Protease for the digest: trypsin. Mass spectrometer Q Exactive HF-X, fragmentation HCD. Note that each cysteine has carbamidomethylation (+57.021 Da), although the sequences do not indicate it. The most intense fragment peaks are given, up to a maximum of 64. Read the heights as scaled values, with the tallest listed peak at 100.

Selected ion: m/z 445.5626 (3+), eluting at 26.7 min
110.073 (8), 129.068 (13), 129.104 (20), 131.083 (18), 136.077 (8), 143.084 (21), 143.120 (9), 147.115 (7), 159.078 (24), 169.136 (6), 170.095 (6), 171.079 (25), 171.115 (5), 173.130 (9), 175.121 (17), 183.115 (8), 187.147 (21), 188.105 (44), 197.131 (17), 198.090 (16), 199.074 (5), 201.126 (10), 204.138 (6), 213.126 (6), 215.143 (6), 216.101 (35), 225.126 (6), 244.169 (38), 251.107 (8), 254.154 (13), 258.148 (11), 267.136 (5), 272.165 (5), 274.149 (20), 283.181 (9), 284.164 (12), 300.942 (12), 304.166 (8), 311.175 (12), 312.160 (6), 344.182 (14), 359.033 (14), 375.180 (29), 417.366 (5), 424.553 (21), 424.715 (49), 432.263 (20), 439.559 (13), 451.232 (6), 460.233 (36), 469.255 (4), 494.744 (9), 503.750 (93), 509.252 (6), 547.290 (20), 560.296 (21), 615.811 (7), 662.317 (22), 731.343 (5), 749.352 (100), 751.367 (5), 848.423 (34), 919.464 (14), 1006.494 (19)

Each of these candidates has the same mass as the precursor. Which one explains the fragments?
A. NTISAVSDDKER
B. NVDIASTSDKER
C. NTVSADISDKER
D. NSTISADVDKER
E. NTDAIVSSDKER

A, that is, NTISAVSDDKER.

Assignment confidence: 99%
What each peak is: 749.352 is y6, 503.750 is y9++, 424.715 is y7++, 188.105 is a2, 460.233 is y8++, 216.101 is b2, 848.423 is y7, 375.180 is y6++, 159.078 is int SA, 662.317 is y5, 187.147 is int TI-CO, 560.296 is y10++, 274.149 is y4++, 547.290 is y4, 432.263 is y3, 1006.494 is y9, 131.083 is int SA-CO, 175.121 is y1, 197.131 is int TI-H2O, 198.090 is b2-H2O, 919.464 is y8, 439.559 is parent-H2O+++, 254.154 is int ISA-H2O, 311.175 is b3-H2O, 258.148 is int KE, 201.126 is int IS, 494.744 is y9-H2O++, 173.130 is int IS-CO, 143.120 is int AV-CO, 304.166 is y2, 183.115 is int IS-H2O, 451.232 is y8-H2O++, 215.143 is int TI, 312.160 is b3-NH3, 199.074 is b2-NH3, 731.343 is y6-H2O, 272.165 is int ISA, 171.115 is int AV